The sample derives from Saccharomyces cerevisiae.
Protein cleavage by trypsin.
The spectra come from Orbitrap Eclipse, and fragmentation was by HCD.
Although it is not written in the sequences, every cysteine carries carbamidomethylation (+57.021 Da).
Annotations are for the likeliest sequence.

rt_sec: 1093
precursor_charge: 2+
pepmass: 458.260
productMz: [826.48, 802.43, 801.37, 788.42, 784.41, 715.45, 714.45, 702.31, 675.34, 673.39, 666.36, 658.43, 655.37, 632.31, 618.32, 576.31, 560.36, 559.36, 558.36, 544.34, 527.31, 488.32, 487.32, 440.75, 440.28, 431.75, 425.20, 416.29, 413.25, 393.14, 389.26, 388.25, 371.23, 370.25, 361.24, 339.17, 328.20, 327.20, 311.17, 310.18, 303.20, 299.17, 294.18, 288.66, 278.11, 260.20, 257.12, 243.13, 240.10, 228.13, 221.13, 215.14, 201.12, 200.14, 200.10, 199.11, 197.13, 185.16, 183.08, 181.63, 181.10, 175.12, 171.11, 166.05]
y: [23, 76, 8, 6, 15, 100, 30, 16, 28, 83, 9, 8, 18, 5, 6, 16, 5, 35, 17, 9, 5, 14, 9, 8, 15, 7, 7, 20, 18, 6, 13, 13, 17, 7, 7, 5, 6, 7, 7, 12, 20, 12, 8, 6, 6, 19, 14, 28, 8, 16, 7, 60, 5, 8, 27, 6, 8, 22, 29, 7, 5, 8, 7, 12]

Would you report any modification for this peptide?
No, none to report.

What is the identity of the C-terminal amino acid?
Lysine (K).

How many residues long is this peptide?
8 amino acid residues.

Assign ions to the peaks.
215.14 → a2
243.13 → b2
299.17 → internal QLG
303.20 → y3
416.29 → y4
527.31 → y5-NH3
544.34 → y5
655.37 → y6-H2O
673.39 → y6
784.41 → y7-H2O
802.43 → y7

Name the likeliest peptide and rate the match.
LEEQLGVK (prob. 0.99)
Likely interfering peptide: LVNYDYK (2+), giving y2 310.18, b3 327.20, y3 425.20, y5 702.31, y6 801.37